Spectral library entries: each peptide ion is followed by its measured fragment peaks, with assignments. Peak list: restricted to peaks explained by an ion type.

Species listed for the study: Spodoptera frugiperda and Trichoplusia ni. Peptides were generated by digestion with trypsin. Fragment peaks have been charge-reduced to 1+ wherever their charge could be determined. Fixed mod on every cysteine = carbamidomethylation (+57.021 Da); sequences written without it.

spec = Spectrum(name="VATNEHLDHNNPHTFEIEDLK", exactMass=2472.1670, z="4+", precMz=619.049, MZ=np.array([2374.1074,2303.0718,2356.0911,260.1972,994.5105,2285.0540,1228.6213,143.1181,147.1131,893.4614,171.1131,129.1025,1593.7646,1708.7852,1958.9351,1821.8730,2202.0259,746.3947,130.0866,1210.6119,1131.5668,375.2256,2069.9641,482.1996,235.1193]), RelativeIntensity=np.array([100,88,68,64,38,36,33,32,29,23,22,19,17,17,17,16,14,12,11,10,9,8,7,7,5]), annotation=["y20","y19","y20-H2O","y2","y8","y19-H2O","y10","a2","y1","y7","b2","y1-H2O","y13","y14","y16","y15","y18","y6","y1-NH3","y10-H2O","y9","y3","y17-H2O","internal-TNEH","internal-PH"])
Reliability: very high, 99%

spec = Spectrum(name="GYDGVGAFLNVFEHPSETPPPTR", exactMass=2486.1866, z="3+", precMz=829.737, MZ=np.array([981.5011,1995.9929,1394.6720,1118.5592,193.0974,567.3258,1867.9359,1247.6024,1720.8662,1607.7871,120.0811,464.2155,336.1196,136.0760,221.0921,668.3723,1493.7412,393.1405,1938.9822,247.1445,276.1352,2152.0894,884.4488,2267.1145,470.2729,375.2023,329.1461,2095.0662,963.4872,214.1188,550.3033,550.7786,414.1799,279.0968,228.1348,492.2094]), RelativeIntensity=np.array([100,61,51,41,27,25,24,20,20,20,14,11,10,10,10,9,9,9,8,8,8,7,6,5,4,4,4,4,3,3,3,3,3,2,2,2]), annotation=["y9","y18","y12","y10","a2","y5","y16","y11","y15","y14","immonium F","a5","b3","immonium Y","b2","y6","y13","b4","y17","internal-VF","internal-GAF","y20","y8","y21","y4","internal-FLN","internal-DGVG","y19","y9-H2O","internal-NV","y5-NH3","y10-H2O(2+)","internal-FEH","internal-YD","internal-LN","b5"])
Reliability: very high, 99%

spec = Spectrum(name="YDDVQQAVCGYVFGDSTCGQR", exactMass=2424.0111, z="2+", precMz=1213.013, MZ=np.array([1605.6820,1027.4248,708.3083,1506.6011,1126.5020,394.1231,880.3544,1346.5675,1676.6847,1289.5480,621.2575,820.3332]), RelativeIntensity=np.array([100,83,44,40,38,36,31,21,10,7,7,7]), annotation=["y14","y9","y6","y13","y10","b3","y8","y12","y15","y11","b5","b7"])
Reliability: very high, 99%